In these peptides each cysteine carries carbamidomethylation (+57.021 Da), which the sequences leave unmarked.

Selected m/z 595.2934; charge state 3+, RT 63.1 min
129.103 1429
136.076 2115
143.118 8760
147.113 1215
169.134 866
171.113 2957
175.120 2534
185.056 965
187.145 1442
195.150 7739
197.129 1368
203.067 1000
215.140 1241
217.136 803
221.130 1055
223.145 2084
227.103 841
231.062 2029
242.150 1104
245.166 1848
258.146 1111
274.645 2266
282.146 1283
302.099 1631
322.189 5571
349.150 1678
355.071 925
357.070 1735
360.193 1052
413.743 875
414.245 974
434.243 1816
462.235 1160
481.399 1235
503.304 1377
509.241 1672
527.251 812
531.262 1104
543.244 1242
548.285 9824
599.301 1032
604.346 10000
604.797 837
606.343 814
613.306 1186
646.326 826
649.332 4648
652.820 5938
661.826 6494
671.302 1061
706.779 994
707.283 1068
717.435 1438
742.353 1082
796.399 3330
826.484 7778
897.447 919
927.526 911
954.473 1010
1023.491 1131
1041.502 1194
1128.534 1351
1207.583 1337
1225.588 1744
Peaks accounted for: y1+ at 175.120, y2+ at 322.189, y4+ at 548.285, y4++ at 274.645, y5+ at 649.332, y6+ at 796.399, y7+ at 897.447, y8+ at 954.473, y9+ at 1041.502, y10+ at 1128.534, y11+ at 1225.588, y12++ at 661.826, b2+ at 171.113, b3+ at 258.146, b5+ at 462.235, y4-NH3+ at 531.262, y9-H2O+ at 1023.491, y11-H2O+ at 1207.583, y12-H2O++ at 652.820, a2+ at 143.118, a5+ at 434.243, int. PE at 227.103, int. PPS at 282.146, int. PPSSGT at 527.251
First choice: GISGFPPSSGTFTPEFR
Confidence: 0.99
Formula: C82H118N20O25
Intensity explained: 49%
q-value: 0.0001
Order not fixed by the main ion series: G1-I2, G4-F5, P14-E15

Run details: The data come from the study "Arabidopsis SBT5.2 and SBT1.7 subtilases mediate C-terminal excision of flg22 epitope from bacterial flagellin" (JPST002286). The study sought Arabidopsis apoplastic proteases that cleave bacterial flagellin at the C-terminus of the flg22 epitope. Proteins secreted into submerged culture medium were separated by native two-dimensional electrophoresis, active gel pieces were found with a fluorescence-quenching substrate and identified by in-gel digestion proteomics. Flagellin digests made with medium from wild-type and subtilase mutant plants were compared, and the leaf apoplast proteome was compared with the submerged culture medium proteome. Recorded for this sample: organism: Arabidopsis thaliana; strain: Columbia; material: submerged culture medium; genotype: wild type; medium: B5 liquid medium with 1% sucrose; extract: Lys-C/trypsin digest. Protein cleavage by trypsin. How were the spectra acquired? On Q Exactive, using HCD.